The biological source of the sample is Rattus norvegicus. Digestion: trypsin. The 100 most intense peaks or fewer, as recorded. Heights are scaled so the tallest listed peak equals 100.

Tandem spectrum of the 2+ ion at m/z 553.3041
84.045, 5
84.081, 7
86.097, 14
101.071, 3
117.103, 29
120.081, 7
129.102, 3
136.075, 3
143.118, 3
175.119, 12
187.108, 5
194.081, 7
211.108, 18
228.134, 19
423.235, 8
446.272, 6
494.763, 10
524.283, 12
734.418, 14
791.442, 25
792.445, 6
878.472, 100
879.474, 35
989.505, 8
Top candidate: VQSGPLTTFR
Probability: 99%
PTMs: none
Formula: C49H80N14O15
Precursor mass error: +0.8 ppm
Bond coverage: 6 of 9
From protein: Beta-glucuronidase (Gusb, P06760)
Species: Rattus norvegicus
Observed mass: 1104.594 Da
Specificity: one end was not made by the enzyme
Stretches of unproven order: V1-Q2, P5-L6, T8-F9
Matched peaks: 84.045: immonium Q-NH3; 86.097: immonium L/I; 101.071: immonium Q; 120.081: immonium F; 175.119: y1; 211.108: b2-NH3; 228.134: b2; 423.235: y3; 494.763: y9-H2O²⁺; 524.283: y4; 734.418: y6; 791.442: y7; 792.445: y7 isotope; 878.472: y8; 879.474: y8 isotope; 989.505: y9-NH3